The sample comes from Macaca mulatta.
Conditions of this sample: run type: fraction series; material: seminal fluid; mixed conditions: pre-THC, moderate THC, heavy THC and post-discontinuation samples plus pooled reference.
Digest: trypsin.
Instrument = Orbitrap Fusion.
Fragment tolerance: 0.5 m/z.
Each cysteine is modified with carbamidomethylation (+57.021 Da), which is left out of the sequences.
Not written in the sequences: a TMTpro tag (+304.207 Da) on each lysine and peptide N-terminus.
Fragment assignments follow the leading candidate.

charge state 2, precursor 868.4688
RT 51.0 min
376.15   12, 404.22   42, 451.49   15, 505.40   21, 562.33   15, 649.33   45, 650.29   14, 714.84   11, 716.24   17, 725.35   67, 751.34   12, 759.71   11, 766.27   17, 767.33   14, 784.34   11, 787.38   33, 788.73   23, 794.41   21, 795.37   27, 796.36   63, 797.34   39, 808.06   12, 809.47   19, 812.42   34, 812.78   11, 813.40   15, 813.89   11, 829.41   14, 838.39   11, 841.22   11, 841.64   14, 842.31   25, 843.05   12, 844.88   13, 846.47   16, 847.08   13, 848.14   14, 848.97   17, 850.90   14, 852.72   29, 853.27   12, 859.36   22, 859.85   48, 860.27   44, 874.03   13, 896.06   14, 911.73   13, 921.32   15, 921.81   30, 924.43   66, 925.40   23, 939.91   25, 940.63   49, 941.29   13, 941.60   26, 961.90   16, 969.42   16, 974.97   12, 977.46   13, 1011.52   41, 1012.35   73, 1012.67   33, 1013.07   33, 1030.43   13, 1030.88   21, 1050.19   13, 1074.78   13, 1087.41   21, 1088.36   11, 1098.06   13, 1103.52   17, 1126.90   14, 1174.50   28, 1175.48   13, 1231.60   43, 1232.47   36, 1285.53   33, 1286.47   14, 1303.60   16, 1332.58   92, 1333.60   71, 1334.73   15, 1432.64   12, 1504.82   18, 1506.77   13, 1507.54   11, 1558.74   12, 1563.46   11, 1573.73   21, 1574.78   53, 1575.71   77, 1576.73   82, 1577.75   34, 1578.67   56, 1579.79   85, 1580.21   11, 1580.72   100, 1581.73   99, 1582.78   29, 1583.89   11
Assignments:
m/z 725.35: y3+ +CNK
m/z 796.36: y4+ +A
m/z 924.43: y6+ +GA
m/z 1087.41: y7+ +Y
m/z 1174.50: y8+ +S
m/z 1231.60: y9+ +G
m/z 1332.58: y10+ +T
m/z 404.22: b1+ +V
m/z 505.40: b2+ +T
m/z 562.33: b3+ +G
m/z 649.33: b4+ +S
m/z 812.42: b5+ +Y
m/z 1011.52: b8+ +GAA
m/z 1285.53: b10+ +CN
m/z 794.41: b5-H2O+
m/z 376.15: a1+
m/z 859.36: precursor-H2O++
m/z 650.29: b4+ isotope
m/z 797.34: y4+ isotope
m/z 925.40: y6+ isotope
m/z 1088.36: y7+ isotope
m/z 1175.48: y8+ isotope
m/z 1232.47: y9+ isotope
m/z 1286.47: b10+ isotope
m/z 1333.60: y10+ isotope
Match: VTGSYGAACNK 0.99
Modified residues: only the fixed ones; Calculated monoisotopic mass: 1734.9220 Da; Explained intensity: 33%; Backbone bonds with an ion: 8 of 10; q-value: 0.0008; Source protein: N(4)-(Beta-N-acetylglucosaminyl)-L-asparaginase (AGA, H9EXP4); Organism: Macaca mulatta; Observed mass: 1734.923 Da; Termini: one end was not made by the enzyme; Residues the ladder does not order: G6-A7, C9-N10